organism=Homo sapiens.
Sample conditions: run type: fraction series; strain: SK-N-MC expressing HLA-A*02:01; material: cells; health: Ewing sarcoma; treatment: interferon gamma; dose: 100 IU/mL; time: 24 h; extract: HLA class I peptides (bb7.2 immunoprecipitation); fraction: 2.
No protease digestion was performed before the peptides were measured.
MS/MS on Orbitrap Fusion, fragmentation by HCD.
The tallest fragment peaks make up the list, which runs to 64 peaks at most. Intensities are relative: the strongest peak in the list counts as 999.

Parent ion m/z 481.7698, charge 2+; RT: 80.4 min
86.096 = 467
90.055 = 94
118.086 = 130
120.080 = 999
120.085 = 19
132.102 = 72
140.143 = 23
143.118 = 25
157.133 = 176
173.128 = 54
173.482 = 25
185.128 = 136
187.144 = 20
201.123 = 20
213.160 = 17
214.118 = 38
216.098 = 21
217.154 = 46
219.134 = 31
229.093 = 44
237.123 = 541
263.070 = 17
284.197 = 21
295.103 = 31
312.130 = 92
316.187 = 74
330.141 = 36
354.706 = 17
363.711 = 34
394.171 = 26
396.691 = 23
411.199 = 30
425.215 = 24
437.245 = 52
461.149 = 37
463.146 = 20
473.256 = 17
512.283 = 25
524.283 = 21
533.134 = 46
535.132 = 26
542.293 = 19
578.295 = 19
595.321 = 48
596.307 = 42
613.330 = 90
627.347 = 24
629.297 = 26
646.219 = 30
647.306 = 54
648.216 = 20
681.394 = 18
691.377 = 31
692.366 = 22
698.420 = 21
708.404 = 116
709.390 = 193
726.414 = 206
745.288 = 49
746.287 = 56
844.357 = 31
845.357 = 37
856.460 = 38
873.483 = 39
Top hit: ALVNNTIFA
Estimated confidence: 0.99
Runners-up: none in contention
Chemical formula: C44H71N11O13; Calculated mass: 961.5233 Da; Intensity explained: 72%; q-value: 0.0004; Stretches of unproven order: A1-L2
Explained peaks:
mz,ion
86.096,imm(L/I)
90.055,y1
120.080,imm(F)
157.133,a2
185.128,b2
213.160,internal LV
214.118,internal VN
216.098,internal NT
229.093,internal NN
237.123,y2
284.197,b3
312.130,internal NNT-H2O
330.141,internal NNT
473.256,prec-NH3^2
512.283,b5
595.321,b6-H2O
596.307,b6-NH3
613.330,b6
698.420,a7
708.404,b7-H2O
709.390,b7-NH3
726.414,b7
856.460,b8-NH3
873.483,b8